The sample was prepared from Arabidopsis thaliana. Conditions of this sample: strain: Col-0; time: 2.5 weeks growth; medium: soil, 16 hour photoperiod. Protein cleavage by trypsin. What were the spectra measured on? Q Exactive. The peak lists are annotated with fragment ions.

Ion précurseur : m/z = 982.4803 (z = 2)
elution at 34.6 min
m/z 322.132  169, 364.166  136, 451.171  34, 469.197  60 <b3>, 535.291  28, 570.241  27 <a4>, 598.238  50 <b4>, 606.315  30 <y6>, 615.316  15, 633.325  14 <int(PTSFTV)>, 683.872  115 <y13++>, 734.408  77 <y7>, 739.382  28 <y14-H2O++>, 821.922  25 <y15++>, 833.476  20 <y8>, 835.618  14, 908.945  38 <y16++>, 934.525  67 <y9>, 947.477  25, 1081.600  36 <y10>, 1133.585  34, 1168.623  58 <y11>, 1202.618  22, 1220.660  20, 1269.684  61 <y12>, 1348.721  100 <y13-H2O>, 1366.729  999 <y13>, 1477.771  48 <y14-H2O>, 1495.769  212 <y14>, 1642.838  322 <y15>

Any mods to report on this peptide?
Yes, namely propionamide on C2.

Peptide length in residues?
The peptide is 17 residues long.

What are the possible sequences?
1. FC[Propionamide]FEPTSFTVKADSVSK (0.90)

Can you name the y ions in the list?
y6, y7, y8, y9, y10, y11, y12, y13, y14, y15 and y16.

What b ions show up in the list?
b3 and b4.

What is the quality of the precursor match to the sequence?
Calc. m/z 982.4771, error +3.2 ppm.